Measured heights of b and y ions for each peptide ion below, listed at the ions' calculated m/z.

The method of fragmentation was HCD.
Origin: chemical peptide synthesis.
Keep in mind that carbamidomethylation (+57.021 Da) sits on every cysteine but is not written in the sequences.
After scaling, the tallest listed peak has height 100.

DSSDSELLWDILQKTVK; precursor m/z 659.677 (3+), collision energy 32
147.1128: 27.1 [y1+]
203.0663: 100.0 [b2+]
246.1812: 12.5 [y2+]
290.0983: 13.5 [b3+]
347.2289: 19.8 [y3+]
358.7369: 4.2 [y6++]
405.1252: 6.2 [b4+]
415.2789: 9.4 [y7++]
472.7924: 7.3 [y8++]
475.3239: 22.9 [y4+]
492.1573: 2.1 [b5+]
565.8320: 40.6 [y9++]
603.3824: 29.2 [y5+]
621.1998: 2.1 [b6+]
622.3741: 40.6 [y10++]
678.9161: 41.7 [y11++]
716.4665: 44.8 [y6+]
734.2839: 3.1 [b7+]
743.4374: 22.9 [y12++]
786.9534: 50.0 [y13++]
829.5505: 29.2 [y7+]
844.4669: 45.8 [y14++]
847.3680: 2.1 [b8+]
887.9829: 90.6 [y15++]
931.4989: 5.2 [y16++]
944.5775: 68.8 [y8+]
1130.6569: 77.1 [y9+]
1243.7408: 31.2 [y10+]
1356.8250: 6.2 [y11+]

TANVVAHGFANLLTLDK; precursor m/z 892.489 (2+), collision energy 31
147.1128: 38.0 [y1+]
173.0921: 21.1 [b2+]
262.1397: 66.2 [y2+]
287.1350: 100.0 [b3+]
375.2238: 45.1 [y3+]
386.2034: 97.2 [b4+]
476.2715: 67.6 [y4+]
485.2718: 23.9 [b5+]
541.7725: 12.7 [b11++]
556.3090: 18.3 [b6+]
589.3555: 19.7 [y5+]
598.3146: 15.5 [b12++]
614.8379: 25.3 [y11++]
650.3564: 11.3 [y12++]
693.3679: 28.2 [b7+]
699.8906: 15.5 [y13++]
702.4396: 11.3 [y6+]
705.3804: 12.7 [b14++]
749.4248: 8.5 [y14++]
750.3893: 15.5 [b8+]
806.4463: 12.7 [y15++]
816.4825: 12.7 [y7+]
841.9648: 2.8 [y16++]
887.5197: 15.5 [y8+]
897.4577: 15.5 [b9+]
968.4948: 15.5 [b10+]
1034.5880: 15.5 [y9+]
1082.5377: 35.2 [b11+]
1091.6095: 64.8 [y10+]
1195.6218: 28.2 [b12+]
1228.6685: 52.1 [y11+]
1299.7056: 50.7 [y12+]
1308.7059: 19.7 [b13+]
1398.7739: 25.3 [y13+]
1409.7535: 8.5 [b14+]
1522.8376: 1.4 [b15+]

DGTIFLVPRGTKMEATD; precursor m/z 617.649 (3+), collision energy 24
173.0557: 2.0 [b2+]
274.1034: 16.0 [b3+]
387.1874: 3.0 [b4+]
534.2559: 2.0 [b5+]
553.2690: 9.0 [y10++]
602.8032: 14.0 [y11++]
659.3452: 29.0 [y12++]
732.8794: 100.0 [y13++]
789.4214: 33.0 [y14++]
839.9453: 4.0 [y15++]